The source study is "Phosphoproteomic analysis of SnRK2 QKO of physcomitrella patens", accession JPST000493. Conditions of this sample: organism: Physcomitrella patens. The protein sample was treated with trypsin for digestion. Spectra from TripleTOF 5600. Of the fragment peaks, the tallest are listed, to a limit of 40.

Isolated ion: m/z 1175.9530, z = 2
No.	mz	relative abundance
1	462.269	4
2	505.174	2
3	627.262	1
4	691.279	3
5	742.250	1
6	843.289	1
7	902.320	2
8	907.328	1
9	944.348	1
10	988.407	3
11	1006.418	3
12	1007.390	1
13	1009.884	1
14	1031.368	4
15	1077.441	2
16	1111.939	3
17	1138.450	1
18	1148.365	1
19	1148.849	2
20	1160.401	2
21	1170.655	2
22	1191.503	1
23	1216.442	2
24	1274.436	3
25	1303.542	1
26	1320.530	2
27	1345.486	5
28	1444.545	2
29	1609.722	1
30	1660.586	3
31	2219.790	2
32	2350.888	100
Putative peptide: GQM[Oxidation]GDSVSEVANESTTC[Glutathione]SDL
Match confidence: 0.85
Not ruled out: another sequence or form, probability 0.15
Modified residues: oxidation on M3 and glutathionylation on C17; Theoretical neutral mass: 2349.8883 Da; Precursor error: +1.3 ppm; Backbone bonds with an ion: 11 of 19; Measured neutral mass: 2349.891 Da; Order not shown by the fragments: G1-D5, S6-V7, S8-E9, C17-D19
Marked peaks: b5 = 505.174, b7 = 691.279, y4 = 742.250, y5 = 843.289, b9 = 907.328, y6 = 944.348, b10-H2O = 988.407, b10 = 1006.418, y7 = 1031.368, b11 = 1077.441, y8 = 1160.401, b12 = 1191.503, y9 = 1274.436, b13 = 1320.530, y10 = 1345.486, y11 = 1444.545, b19 = 2219.790, parent = 2350.888